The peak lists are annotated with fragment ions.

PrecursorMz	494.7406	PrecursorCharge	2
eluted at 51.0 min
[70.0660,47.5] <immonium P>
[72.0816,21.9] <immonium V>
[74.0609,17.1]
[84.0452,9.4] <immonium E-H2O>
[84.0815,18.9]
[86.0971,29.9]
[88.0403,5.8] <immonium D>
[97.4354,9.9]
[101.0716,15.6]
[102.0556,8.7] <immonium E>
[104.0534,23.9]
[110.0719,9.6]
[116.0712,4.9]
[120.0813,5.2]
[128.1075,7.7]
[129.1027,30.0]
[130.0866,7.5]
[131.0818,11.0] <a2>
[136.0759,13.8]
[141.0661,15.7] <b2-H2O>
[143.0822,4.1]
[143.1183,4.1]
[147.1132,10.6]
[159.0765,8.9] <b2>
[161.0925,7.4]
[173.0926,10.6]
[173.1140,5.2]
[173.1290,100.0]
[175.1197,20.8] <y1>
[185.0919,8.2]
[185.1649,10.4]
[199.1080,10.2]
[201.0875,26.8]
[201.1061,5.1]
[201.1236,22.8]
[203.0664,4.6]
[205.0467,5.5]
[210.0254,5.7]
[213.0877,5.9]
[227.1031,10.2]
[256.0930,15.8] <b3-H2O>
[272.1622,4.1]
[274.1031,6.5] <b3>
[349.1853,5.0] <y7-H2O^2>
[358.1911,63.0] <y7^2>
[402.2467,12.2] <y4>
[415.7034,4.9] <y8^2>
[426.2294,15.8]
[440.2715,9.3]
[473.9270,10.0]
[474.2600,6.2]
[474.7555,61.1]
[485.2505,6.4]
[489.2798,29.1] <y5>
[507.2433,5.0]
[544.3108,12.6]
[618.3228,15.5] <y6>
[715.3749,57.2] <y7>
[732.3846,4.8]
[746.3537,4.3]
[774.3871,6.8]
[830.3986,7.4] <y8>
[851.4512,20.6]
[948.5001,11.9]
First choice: ASDPESGVAR (0.99)
Modifications: none; Precursor mass error: +4.6 ppm; Backbone bonds with an ion: 6 of 9; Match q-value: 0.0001; Residues whose order the peaks leave open: A1-S2, G7-A9
Likely interfering peptide: TVAEMPPAQDHKR [z=3] - b2 201.12, b3 272.16, y3 440.27, y7 851.45, y8 948.50

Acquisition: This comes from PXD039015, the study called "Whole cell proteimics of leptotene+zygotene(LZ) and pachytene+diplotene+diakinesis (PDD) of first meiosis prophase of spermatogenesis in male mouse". In terms of species, the sample is from Mus musculus. Enzyme used for proteolysis: trypsin. The mass spectrometer used was Q Exactive Plus, with HCD as the fragmentation method.